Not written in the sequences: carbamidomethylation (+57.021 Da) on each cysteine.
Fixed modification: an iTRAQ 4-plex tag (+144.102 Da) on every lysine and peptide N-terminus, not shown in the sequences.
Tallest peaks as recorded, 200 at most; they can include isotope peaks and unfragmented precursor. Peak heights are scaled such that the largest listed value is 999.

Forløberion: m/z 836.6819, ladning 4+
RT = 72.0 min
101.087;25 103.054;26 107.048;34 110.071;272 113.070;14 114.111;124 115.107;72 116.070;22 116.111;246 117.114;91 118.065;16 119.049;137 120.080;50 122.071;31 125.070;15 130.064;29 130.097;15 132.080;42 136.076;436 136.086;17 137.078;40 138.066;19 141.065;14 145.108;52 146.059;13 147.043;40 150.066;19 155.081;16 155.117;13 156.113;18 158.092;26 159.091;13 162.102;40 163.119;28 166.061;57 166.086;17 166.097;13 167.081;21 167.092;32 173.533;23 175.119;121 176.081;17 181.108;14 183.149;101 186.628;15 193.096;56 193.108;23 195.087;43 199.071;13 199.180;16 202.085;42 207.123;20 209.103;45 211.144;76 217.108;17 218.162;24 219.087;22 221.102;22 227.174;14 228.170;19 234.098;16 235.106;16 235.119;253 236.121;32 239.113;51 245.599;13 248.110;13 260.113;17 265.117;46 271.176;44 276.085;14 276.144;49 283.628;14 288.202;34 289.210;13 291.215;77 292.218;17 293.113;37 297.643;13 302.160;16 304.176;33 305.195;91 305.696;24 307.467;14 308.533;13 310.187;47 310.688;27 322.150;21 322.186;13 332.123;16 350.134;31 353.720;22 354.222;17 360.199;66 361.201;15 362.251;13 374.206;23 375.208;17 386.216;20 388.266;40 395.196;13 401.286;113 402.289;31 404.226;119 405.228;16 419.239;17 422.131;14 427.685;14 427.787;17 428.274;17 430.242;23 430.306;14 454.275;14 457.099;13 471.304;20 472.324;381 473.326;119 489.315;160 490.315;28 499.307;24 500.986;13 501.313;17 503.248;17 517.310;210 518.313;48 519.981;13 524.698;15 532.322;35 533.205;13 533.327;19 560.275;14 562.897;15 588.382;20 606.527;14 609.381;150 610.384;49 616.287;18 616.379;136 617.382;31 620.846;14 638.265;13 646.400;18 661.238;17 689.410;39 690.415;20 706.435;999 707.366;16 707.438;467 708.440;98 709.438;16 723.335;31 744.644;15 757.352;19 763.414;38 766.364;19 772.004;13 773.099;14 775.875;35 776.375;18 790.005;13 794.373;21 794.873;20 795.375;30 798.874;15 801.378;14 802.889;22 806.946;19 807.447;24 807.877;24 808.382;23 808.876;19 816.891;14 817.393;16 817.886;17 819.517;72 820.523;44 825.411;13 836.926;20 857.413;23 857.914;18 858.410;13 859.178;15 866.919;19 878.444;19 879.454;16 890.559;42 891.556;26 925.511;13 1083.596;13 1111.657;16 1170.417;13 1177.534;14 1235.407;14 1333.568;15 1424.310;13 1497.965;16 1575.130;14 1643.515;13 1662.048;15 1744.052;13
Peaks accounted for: 175.119 (y1), 288.202 (y2), 401.286 (y3), 472.324 (y4), 609.381 (y5), 305.195 (y5^2+), 706.435 (y6), 353.720 (y6^2+), 819.517 (y7), 890.559 (y8), 806.946 (y14^2+), 404.226 (b3), 517.310 (b4), 616.379 (b5), 763.414 (b6), 878.444 (b7), 766.364 (b14^2+), 816.891 (b15^2+), 158.092 (y1-NH3), 271.176 (y2-NH3), 689.410 (y6-NH3), 386.216 (b3-H2O), 757.352 (b14-H2O^2+), 807.877 (b15-H2O^2+), 857.413 (b16-H2O^2+), 218.162 (a1), 489.315 (a4), 588.382 (a5), 181.108 (int HA-CO), 183.149 (int PI-CO), 199.180 (int IL-CO), 207.123 (int PH-CO), 209.103 (int HA), 211.144 (int PI), 221.102 (int TH-H2O), 227.174 (int IL), 235.106 (int YA), 235.119 (int PH), 239.113 (int TH), 265.117 (int YE-CO), 293.113 (int YE), 322.186 (int HAI), 332.123 (int YEG-H2O), 350.134 (int YEG), 374.206 (int PIY), 419.239 (int ALPH), 503.248 (int PIYE), 532.322 (int PHAIL), 560.275 (int PIYEG), 723.335 (int PIYEGY), 110.071 (immonium H), 136.076 (immonium Y), 145.108 (intact tag), 114.111 (reporter ion), 115.107 (reporter ion), 116.111 (reporter ion), 117.114 (reporter ion), 137.078 (immonium Y 13C), 236.121 (int PH 13C), 305.696 (y5^2+ 13C), 354.222 (y6^2+ 13C), 402.289 (y3 13C), 405.228 (b3 13C), 473.326 (y4 13C), 490.315 (a4 13C), 518.313 (b4 13C), 533.327 (int PHAIL 13C), 610.384 (y5 13C), 617.382 (b5 13C), 690.415 (y6-NH3 13C), 707.438 (y6 13C), 708.440 (y6 13C2), 709.438 (y6 13C3), 807.447 (y14^2+ 13C), 808.382 (b15-H2O^2+ 13C), 817.393 (b15^2+ 13C), 820.523 (y7 13C), 857.914 (b16-H2O^2+ 13C), 858.410 (b16-H2O^2+ 13C2), 879.454 (b7 13C), 891.556 (y8 13C)
ID: TTGIVM(ox)DSGDGVTHTVPIYEGYALPHAILR
ID confidence: 0.99
Mods: oxidation on M6
Calculated monoisotopic mass: 3342.7040 Da
Explained intensity: 71%
Backbone bonds with an ion: 16 of 29
Measured neutral mass: 3342.698 Da

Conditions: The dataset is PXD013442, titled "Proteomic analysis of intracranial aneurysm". The specimen is from Homo sapiens. Cleavage enzyme: trypsin. Spectra were acquired by HCD fragmentation; the instrument was LTQ Orbitrap.